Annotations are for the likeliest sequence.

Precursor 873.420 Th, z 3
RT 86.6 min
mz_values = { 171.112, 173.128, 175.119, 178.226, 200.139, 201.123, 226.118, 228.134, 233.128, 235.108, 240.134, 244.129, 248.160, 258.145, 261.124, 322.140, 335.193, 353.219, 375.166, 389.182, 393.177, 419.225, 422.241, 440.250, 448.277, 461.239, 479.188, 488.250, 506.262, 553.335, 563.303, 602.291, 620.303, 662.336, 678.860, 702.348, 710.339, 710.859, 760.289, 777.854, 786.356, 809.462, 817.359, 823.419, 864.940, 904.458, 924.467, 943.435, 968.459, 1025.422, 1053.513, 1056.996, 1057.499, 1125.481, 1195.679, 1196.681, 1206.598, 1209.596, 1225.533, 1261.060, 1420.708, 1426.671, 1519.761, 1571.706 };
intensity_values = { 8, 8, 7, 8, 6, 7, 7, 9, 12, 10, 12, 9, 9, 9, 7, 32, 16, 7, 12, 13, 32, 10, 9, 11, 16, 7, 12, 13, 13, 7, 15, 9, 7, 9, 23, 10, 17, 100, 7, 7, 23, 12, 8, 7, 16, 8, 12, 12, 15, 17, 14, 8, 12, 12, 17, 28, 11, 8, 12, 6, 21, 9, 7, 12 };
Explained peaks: 248.16 (y2 +TK) | 335.19 (y3 +S) | 448.28 (y4 +L) | 563.30 (y5 +D) | 710.34 (y6 +M[+15.9949]) | 823.42 (y7 +L) | 924.47 (y8 +T) | 1053.51 (y9 +E) | 662.34 (y11 2+ +NR) | 1420.71 (y12 +P) | 710.86 (y12 2+) | 1571.71 (y13 +C[+47.9847]) | 786.36 (y13 2+) | 943.44 (y17 2+) | 1057.00 (y20 2+ +GGL) | 322.14 (b3 +SAY) | 393.18 (b4 +A) | 506.26 (b5 +L) | 620.30 (b7 +GG) | 678.86 (y12-CH4SO 2+) | 702.35 (y12-NH3 2+) | 375.17 (b4-H2O) | 488.25 (b5-H2O) | 602.29 (b7-H2O) | 171.11 (int. LG) | 173.13 (int. LS-CO) | 201.12 (int. LS) | 228.13 (int. LGG) | 235.11 (int. AY) | 240.13 (int. LGS-H2O) | 258.15 (int. LGS) | 1057.50 (y20 2+ isotope)
Peptide call: SAYALGGLGSGIC[+47.9847]PNRETLM[+15.9949]DLSTK
Confidence in the match: 0.90
Mods: trioxidation on C13 and oxidation on M20; Calculated mass: 2617.2364 Da; Bond coverage: 16 of 24; Protein match: Carbamoyl-phosphate synthase [ammonia], mitochondrial (CPS1, P31327); Protein's organism: Homo sapiens; Observed mass: 2617.238 Da; Order not shown by the fragments: S1-Y3, G9-I12, N15-R16, T24-K25

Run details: Sample: Homo sapiens. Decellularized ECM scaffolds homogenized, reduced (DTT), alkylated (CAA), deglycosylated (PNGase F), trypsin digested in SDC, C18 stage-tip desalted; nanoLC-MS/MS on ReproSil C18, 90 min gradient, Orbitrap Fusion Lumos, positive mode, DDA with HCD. Peptides were produced with trypsin as the protease. Fragmentation by HCD; spectra measured on Orbitrap Fusion Lumos.